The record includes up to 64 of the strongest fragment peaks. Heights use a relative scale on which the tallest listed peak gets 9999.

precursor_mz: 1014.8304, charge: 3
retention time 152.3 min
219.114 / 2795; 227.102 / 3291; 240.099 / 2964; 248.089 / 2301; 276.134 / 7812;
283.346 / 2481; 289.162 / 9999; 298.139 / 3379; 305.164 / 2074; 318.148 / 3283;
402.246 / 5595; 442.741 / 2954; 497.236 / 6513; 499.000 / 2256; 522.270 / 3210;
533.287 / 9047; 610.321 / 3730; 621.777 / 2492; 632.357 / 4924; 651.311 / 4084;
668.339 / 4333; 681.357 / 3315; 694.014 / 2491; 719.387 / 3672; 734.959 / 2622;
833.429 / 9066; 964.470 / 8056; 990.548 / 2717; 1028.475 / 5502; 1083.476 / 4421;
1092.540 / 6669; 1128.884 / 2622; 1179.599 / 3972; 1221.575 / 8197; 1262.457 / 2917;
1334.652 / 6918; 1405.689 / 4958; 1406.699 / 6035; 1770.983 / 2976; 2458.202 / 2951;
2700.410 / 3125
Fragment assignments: 289.162 -> y3 | 402.246 -> y4 | 533.287 -> y5 | 632.357 -> y6 | 719.387 -> y7 | 833.429 -> y8 | 964.470 -> y9 | 1221.575 -> y11 | 1334.652 -> y12 | 1405.689 -> y13 | 276.134 -> b3 | 522.270 -> b5 | 651.311 -> b6 | 1028.475 -> b9 | 219.114 -> int FA | 227.102 -> int PE | 298.139 -> int PEA | 318.148 -> int SVM | 497.236 -> int PEAAQ | 610.321 -> int PEAAQL | 1406.699 -> y13 isotope
Best match: GFAFVEYDVPEAAQLALEQMNSVMLGGR - 99%
Elemental formula: C135H208N34O42S2
Mass error: +2.2 ppm
Matched intensity: 66%
Cleavages seen: 14 of 27

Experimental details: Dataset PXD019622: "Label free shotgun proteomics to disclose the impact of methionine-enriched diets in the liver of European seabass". The sample was sourced from Dicentrarchus labrax. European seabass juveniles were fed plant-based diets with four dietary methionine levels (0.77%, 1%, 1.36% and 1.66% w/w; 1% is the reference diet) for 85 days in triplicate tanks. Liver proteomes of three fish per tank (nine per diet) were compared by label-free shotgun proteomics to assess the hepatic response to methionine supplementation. Conditions of this sample: material: liver; time: 85 days of feeding. Enzyme used for proteolysis: trypsin. Measurements were performed with Q Exactive as the instrument.